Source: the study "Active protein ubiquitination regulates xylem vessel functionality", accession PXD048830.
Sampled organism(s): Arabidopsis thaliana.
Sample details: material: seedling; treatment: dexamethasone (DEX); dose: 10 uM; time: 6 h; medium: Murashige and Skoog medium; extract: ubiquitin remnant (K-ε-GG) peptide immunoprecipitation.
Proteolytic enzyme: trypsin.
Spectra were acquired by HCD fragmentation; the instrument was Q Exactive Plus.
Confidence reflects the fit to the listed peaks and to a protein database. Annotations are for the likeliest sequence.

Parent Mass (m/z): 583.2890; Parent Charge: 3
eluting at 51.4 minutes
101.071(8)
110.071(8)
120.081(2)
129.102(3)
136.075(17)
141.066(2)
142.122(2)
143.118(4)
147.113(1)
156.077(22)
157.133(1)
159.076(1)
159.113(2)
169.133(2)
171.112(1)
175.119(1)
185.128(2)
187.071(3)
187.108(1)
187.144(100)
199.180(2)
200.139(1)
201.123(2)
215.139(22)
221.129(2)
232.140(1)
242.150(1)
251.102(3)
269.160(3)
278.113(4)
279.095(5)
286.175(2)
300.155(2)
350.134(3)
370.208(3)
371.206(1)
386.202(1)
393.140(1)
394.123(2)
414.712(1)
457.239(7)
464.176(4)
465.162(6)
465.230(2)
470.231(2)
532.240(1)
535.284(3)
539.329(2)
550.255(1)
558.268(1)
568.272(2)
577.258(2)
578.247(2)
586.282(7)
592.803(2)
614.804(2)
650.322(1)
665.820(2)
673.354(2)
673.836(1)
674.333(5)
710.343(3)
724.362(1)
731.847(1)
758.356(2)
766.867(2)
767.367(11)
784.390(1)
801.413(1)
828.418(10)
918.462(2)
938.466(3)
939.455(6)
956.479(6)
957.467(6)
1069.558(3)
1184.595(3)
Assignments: y1 +H 156.077, y2 +L 269.160, y3 +T 370.208, y4 +S 457.239, y5 +E 586.282, y6 +K[GG] 828.418, y6++ 414.712, y7 +Q 956.479, y8 +I 1069.558, y8++ 535.284, y9 +D 1184.595, y9++ 592.803, y10++ +Y 674.333, y11++ +D 731.847, y12++ +A 767.367, b2 +TL 215.139, b3 +A 286.175, y5-H2O 568.272, y7-H2O 938.466, y7-NH3 939.455, y7-NH3++ 470.231, y10-NH3++ 665.820, y12-H2O++ 758.356, a2 187.144, int(LA-CO) 157.133, int(AD-CO) 159.076, int(LA) 185.128, int(AD) 187.071, int(IQ) 242.150, int(DY-CO) 251.102, int(DY) 279.095, int(LAD) 300.155, int(ADY) 350.134, int(QK[GG]) 371.206, int(DYD) 394.123, int(ADYD) 465.162, immonium Q 101.071, immonium H 110.071, immonium Y 136.075
Assignment: TLADYDIQK[GG]ESTLH [0.99]
PTMs: a diglycine remnant of ubiquitin on K9
Elemental formula: C75H118N20O28
Calculated mass: 1746.8424 Da
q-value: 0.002
Precursor neutral mass: 1746.845 Da
Peptide ends: one end was not made by the enzyme
Stretches of unproven order: T1-L2